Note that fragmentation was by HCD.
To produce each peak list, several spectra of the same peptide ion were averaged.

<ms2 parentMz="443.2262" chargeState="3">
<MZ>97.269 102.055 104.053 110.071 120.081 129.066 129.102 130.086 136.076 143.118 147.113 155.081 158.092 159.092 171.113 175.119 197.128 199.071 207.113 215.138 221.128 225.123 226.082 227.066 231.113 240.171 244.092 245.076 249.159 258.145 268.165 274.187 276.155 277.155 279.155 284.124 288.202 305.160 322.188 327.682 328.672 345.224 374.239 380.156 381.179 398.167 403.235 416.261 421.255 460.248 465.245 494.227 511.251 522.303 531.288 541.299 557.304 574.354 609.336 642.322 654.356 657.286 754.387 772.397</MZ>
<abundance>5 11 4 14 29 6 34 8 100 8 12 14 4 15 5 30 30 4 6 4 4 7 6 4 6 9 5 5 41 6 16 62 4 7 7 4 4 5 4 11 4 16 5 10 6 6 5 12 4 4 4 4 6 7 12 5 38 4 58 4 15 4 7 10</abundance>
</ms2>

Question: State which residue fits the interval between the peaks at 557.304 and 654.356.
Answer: The gap amounts to 97.052; the matching residue is proline (P) at residue mass 97.053.

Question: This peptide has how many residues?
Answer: The peptide has 12 residues.

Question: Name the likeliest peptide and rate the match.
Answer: ENPGIYPPADVR (prob. 99%)

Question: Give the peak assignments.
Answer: 102.055 (a1), 136.076 (immonium Y), 143.118 (int. GI-CO), 155.081 (int. PG), 158.092 (y1-NH3), 171.113 (int. GI), 175.119 (y1), 226.082 (b2-H2O), 227.066 (b2-NH3), 244.092 (b2), 249.159 (int. IY-CO), 268.165 (int. PGI), 274.187 (y2), 277.155 (int. IY), 279.155 (y5++), 284.124 (int. PAD), 327.682 (y6++), 380.156 (b4-H2O), 381.179 (int. PPAD), 398.167 (b4), 460.248 (y4), 494.227 (b5-NH3), 511.251 (b5), 557.304 (y5), 654.356 (y6), 657.286 (b6-NH3)

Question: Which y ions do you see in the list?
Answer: y1, y2, y4, y5 and y6.

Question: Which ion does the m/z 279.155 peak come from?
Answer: The identity of the m/z 279.155 peak is y5++: the last 5 residues (PADVR), charge 2+.

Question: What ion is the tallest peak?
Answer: m/z 136.076: immonium Y, the immonium ion of tyrosine.

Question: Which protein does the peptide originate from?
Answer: Putrescine-binding periplasmic protein PotF (potF, P31133), residues 331 to 342.